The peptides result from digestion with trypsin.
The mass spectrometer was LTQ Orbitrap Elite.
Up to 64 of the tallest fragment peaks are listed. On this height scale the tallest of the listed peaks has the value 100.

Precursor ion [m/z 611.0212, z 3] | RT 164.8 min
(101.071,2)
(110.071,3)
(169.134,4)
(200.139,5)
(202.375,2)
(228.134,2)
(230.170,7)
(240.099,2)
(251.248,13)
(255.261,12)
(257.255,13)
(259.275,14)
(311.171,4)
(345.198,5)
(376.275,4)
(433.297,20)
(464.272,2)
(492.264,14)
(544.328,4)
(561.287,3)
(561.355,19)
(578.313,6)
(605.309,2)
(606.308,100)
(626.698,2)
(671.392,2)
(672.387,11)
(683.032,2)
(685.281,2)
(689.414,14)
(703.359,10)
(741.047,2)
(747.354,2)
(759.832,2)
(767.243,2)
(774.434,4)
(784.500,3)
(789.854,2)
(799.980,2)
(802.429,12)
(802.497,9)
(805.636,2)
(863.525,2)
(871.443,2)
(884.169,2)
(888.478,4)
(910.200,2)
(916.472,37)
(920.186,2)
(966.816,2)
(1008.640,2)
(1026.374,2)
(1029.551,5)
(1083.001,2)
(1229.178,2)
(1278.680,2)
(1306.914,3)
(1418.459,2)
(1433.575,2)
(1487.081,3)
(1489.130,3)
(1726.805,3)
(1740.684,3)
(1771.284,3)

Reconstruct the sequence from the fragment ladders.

A precursor at m/z 611.0212 with charge 3+ means a neutral mass of 1830.042 Da.

y series, reading in from the C-terminus, initial value water plus a proton (19.018):
y1 376.275: +357.257 = K(+229.16)
y2 433.297: +57.022 = G
y3 561.355: +128.058 = Q
y4 689.414: +128.059 = Q
y5 802.497: +113.083 = L/I
Taking the last y ion from MH+ leaves 1028.55 = an open gap

Reading from the N-terminal end, the b series starts at a proton (1.007):
b1 345.198: +344.191 = D with the terminal +229.16
b2 492.264: +147.066 = F
b3 606.308: +114.044 = N
b4 703.359: +97.051 = P
b5 802.429: +99.070 = V
b6 916.472: +114.043 = N
b7 1029.551: +113.079 = L/I

The matched sequence, (tmt)-DFNPVNILQQGK(tmt), has a theoretical mass of 1830.041 Da. The masses do not tell L from I, so that choice is not read from the ladders.

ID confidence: near certain
Peaks accounted for: 376.275 = y1; 433.297 = y2; 561.355 = y3; 689.414 = y4; 802.497 = y5; 345.198 = b1; 492.264 = b2; 606.308 = b3; 703.359 = b4; 802.429 = b5; 916.472 = b6; 1029.551 = b7; 544.328 = y3-NH3; 672.387 = y4-NH3; 464.272 = a2; 578.313 = a3; 774.434 = a5; 888.478 = a6; 200.139 = int. NI-CO; 228.134 = int. NI; 311.171 = int. NPV; 101.071 = imm. Q; 230.170 = tag ion